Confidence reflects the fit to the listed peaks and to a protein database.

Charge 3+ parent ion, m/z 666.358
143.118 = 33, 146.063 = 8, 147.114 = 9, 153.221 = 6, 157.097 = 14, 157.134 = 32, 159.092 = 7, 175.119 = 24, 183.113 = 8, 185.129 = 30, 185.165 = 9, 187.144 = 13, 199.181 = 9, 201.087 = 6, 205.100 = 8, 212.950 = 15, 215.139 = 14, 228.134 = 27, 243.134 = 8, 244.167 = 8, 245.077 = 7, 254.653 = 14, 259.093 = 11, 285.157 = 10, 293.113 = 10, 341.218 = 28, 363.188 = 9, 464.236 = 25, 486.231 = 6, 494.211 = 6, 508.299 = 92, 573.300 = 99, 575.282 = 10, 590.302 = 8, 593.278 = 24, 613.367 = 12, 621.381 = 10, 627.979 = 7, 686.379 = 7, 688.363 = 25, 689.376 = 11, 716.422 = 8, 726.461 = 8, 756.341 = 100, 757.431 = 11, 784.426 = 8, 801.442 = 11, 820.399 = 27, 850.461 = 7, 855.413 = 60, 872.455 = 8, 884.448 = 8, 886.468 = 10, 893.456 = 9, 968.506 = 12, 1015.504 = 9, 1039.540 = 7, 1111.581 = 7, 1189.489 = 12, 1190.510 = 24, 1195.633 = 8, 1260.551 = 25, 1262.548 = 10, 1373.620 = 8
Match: LAEQFVLLNLVYETTDK via the M+1 peak
Estimated confidence: good, 90%
PTMs: none; Monoisotopic mass: 1995.0565 Da; Intensity explained: 34%; Backbone bonds with an ion: 10 of 16; Protein match: Anterior gradient protein 2 homolog (AGR2, O95994); Location: 100-116; Measured neutral mass: 1996.052 Da (M+1 peak)
Annotated peaks:
- y1, 147.114
- a2, 157.134
- b2, 185.129
- internal LLN, 341.218
- y3, 363.188
- y4, 464.236
- y5, 593.278
- b6, 688.363
- y6, 756.341
- b7-NH3, 784.426
- b7, 801.442
- y7, 855.413
- y8, 968.506
- y10, 1195.633

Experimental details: Taxonomy: Homo sapiens. Protease used: trypsin. Fragmentation was done with HCD.